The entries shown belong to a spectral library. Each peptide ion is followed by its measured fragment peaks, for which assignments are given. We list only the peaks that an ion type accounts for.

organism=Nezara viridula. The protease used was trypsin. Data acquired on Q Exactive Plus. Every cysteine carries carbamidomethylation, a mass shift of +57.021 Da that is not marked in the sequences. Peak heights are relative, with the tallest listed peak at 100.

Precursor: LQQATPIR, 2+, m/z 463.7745
70.066 9 P immonium
74.061 9 T immonium
84.045 8 Q-NH3 immonium
86.097 100 L/I immonium
175.119 15 y1
225.123 13 b2-NH3
242.149 24 b2
385.254 15 y3
398.227 13 y7-H2O^2
455.264 12 precursor-NH3^2
486.302 9 y4
557.340 22 y5
685.398 59 y6
796.430 8 y7-NH3
Match confidence: 0.99